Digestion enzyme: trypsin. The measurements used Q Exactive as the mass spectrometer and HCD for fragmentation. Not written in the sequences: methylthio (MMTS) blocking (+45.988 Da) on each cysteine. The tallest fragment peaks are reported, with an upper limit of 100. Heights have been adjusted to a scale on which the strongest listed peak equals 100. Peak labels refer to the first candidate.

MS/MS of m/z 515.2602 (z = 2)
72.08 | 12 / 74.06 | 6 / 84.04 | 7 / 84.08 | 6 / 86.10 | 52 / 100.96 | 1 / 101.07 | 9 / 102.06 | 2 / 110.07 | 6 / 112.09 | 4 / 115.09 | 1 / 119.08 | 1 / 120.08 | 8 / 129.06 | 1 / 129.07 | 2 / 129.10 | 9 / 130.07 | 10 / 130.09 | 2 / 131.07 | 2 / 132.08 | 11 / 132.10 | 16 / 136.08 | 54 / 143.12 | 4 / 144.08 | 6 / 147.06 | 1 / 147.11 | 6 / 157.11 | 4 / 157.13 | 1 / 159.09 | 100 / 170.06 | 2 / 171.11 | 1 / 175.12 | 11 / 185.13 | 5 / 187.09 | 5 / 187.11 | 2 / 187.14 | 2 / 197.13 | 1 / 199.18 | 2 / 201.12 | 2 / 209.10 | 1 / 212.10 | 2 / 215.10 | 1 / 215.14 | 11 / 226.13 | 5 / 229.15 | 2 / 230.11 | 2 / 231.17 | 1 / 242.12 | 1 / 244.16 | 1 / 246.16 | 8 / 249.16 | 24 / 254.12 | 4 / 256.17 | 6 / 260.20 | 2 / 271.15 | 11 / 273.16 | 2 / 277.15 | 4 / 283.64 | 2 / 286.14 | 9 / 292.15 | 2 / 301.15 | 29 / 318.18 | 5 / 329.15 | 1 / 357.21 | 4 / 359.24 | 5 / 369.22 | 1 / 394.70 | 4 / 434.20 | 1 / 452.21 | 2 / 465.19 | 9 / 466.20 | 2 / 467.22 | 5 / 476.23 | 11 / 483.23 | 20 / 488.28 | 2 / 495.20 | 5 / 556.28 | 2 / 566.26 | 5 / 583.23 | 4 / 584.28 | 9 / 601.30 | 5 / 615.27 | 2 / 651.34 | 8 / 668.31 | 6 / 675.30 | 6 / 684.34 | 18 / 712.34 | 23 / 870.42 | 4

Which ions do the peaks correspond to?
132.10,y1+
318.18,y2+
271.15,b2+
483.23,b4+
242.12,b4++
584.28,b5+
712.34,b6+
254.12,b2-NH3+
466.20,b4-NH3+
566.26,b5-H2O+
283.64,b5-H2O++
556.28,a5+
684.34,a6+
74.06,imm(T)
84.04,imm(Q-NH3)
86.10,imm(L/I)
101.07,imm(Q)
112.09,imm(R-NH3)
159.09,imm(W)

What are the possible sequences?
RNPDTQWI (very high)

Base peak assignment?
The ion imm(W) gives the peak at m/z 159.09; it corresponds to the immonium ion of tryptophan.